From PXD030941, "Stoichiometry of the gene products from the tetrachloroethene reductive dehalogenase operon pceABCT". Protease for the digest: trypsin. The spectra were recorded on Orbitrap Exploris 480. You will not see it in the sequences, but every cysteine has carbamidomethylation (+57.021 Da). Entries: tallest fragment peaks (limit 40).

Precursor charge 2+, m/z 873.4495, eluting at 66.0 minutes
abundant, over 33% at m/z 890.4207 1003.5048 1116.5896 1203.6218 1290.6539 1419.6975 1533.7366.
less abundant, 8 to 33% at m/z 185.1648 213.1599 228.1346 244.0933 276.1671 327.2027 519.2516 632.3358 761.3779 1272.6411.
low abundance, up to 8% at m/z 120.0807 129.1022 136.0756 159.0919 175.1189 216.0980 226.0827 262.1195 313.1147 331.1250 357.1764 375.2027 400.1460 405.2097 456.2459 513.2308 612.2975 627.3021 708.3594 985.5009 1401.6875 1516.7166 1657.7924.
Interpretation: VLNESSLIEELNETR (confident, 99%)
Molecular formula: C73H124N20O29 | Theoretical neutral mass: 1744.8843 Da | Error: +0.1 ppm | Explained intensity: 93% | Bond coverage: 13 of 14 | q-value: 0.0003 | Measured neutral mass: 1744.884 Da
Assignments: 1003.50 -> y8, 890.42 -> y7, 1290.65 -> y11, 1203.62 -> y10, 1116.59 -> y9, 1533.74 -> y13, 1419.70 -> y12, 761.38 -> y6, 185.16 -> a2, 244.09 -> internal-NE, 632.34 -> y5, 213.16 -> b2, 519.25 -> y4, 327.20 -> b3, 276.17 -> y2, 1272.64 -> y11-H2O, 228.13 -> internal-LN, 175.12 -> y1, 357.18 -> internal-LNE, 456.25 -> b4, 1401.69 -> y12-H2O, 1516.72 -> y13-NH3, 226.08 -> internal-NE-H2O, 331.13 -> internal-NES, 313.11 -> internal-NES-H2O, 216.10 -> internal-NE-CO, 612.30 -> b6-H2O, 405.21 -> y3